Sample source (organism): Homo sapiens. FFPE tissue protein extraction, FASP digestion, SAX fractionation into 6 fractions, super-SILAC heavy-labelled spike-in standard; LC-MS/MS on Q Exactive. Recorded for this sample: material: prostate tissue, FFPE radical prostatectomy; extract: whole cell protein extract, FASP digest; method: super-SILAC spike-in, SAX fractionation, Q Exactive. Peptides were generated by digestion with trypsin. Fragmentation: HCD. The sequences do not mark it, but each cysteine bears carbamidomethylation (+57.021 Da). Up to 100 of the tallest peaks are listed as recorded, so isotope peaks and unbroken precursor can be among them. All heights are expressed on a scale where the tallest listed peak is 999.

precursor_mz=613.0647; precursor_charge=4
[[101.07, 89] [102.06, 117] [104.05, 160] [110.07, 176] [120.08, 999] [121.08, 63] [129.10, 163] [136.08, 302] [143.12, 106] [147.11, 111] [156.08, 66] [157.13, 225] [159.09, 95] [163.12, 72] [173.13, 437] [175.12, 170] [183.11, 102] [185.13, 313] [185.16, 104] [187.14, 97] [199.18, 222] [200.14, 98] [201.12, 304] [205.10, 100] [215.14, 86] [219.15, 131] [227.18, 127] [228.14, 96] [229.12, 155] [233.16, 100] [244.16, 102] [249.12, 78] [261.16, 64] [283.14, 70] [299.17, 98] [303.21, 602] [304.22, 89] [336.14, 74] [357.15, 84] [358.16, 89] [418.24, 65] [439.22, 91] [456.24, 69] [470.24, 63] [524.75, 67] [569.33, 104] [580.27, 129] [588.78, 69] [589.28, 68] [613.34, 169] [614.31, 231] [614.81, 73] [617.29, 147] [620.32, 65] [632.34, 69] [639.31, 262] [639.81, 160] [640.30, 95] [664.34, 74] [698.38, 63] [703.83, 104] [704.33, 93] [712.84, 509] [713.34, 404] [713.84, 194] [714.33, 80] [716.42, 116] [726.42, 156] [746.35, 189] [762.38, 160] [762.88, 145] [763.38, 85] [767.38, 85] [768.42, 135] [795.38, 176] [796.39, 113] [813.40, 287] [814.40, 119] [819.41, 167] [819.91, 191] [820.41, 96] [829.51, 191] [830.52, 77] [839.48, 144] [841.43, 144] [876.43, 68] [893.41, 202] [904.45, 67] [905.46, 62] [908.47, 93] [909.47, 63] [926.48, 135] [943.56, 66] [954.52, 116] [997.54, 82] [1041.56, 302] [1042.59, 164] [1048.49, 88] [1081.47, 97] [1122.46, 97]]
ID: QVLDLEDLVFTQGSHFMAN[+0.9840]KR - 99%
Formula: C108H169N29O34S
Calculated monoisotopic mass: 2448.2107 Da
Precursor mass error: +7.7 ppm
Organism: Homo sapiens
Precursor neutral mass: 2448.230 Da
Ions assigned:
ion	m/z
imm F	120.08
y2	303.21
y12^2+	712.84
y12^2+ 13C	713.34
b7	813.40
y11^2+	639.31
y12^2+ 13C2	713.84
b7-18	795.38
imm H	110.07
y1	175.12
y11^2+ 13C	639.81
imm M	104.05
y13^2+	762.38
y13^2+ 13C	762.88
b8	926.48
y10-17^2+	580.27
b7 13C	814.40
imm E	102.06
b7-18 13C	796.39
y12-18^2+	703.83
b5	569.33
a2	200.14
b2	228.14
y12-18^2+ 13C	704.33
b8-18	908.47
b4-17	439.22
a1	101.07
y2 13C	304.22
internal-DLE	358.16
y9	1048.49
y6	767.38
y13^2+ 13C2	763.38
y10^2+	588.78
b4	456.24
y10^2+ 13C	589.28
y15^2+	876.43
y9^2+	524.75
y7	904.45
y3	418.24
y5	620.32
b6	698.38
b8-18 13C	909.47
imm F 13C	121.08
y7 13C	905.46